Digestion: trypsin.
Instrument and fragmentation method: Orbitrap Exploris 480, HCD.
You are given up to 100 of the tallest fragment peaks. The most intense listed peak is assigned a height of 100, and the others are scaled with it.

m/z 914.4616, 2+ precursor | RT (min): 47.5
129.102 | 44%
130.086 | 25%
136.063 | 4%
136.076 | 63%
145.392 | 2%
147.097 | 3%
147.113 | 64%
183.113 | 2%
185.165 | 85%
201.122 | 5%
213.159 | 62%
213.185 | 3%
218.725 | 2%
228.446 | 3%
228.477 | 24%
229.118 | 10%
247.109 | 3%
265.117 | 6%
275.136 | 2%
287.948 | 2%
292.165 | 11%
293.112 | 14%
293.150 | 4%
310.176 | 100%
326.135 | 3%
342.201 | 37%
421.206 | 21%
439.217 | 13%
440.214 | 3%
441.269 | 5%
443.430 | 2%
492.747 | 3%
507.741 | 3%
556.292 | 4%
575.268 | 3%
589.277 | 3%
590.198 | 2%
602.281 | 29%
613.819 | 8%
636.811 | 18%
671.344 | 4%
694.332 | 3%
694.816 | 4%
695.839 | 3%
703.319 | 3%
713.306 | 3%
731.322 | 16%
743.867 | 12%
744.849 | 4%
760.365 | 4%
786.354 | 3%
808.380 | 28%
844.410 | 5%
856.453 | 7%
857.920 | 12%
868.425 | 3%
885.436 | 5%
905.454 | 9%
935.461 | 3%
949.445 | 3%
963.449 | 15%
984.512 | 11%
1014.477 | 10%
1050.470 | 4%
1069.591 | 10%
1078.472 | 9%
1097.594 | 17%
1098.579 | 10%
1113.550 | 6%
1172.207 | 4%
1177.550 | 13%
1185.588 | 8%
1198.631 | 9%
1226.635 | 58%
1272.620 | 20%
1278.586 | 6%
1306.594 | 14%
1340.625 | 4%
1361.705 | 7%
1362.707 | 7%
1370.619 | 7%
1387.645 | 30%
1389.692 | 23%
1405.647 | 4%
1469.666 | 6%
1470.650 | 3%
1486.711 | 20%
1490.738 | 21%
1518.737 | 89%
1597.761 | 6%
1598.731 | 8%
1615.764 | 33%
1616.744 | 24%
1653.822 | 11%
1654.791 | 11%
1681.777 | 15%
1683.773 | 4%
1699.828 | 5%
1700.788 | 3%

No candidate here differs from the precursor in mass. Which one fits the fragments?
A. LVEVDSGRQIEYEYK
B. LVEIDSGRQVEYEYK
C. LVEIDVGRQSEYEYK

Select A (LVEVDSGRQIEYEYK).

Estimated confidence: secure
Peak identities: y2 = 310.176, b13 = 1518.737, a2 = 185.165, y1 = 147.113, imm(Y) = 136.076, b2 = 213.159, b11 = 1226.635, y1-18 = 129.102, b3 = 342.201, y13 = 1615.764, y11 = 1387.645, y4 = 602.281, y13(2+) = 808.380, y1-17 = 130.086, b12 = 1389.692, a13 = 1490.738, y3-18 = 421.206, y12 = 1486.711, y10 = 1272.620, y10(2+) = 636.811, b10 = 1097.594, y5 = 731.322, internal EY = 293.112, y3 = 439.217, y14(2+) = 857.920, y12(2+) = 743.867, y2-18 = 292.165, b9 = 984.512, a10 = 1069.591, internal VE = 229.118, parent-18(2+) = 905.454, y13-17 = 1598.731, y9 = 1185.588, b11(2+) = 613.819, a12 iso1 = 1362.707, b8 = 856.453, y11-17 = 1370.619, a12 = 1361.705, y13-18 = 1597.761, internal EY-28 = 265.117, internal VE-28 = 201.122, y6 = 844.410, b4 = 441.269, y2-17 = 293.150, b5 = 556.292, y5-18 = 713.306, y11(2+) = 694.332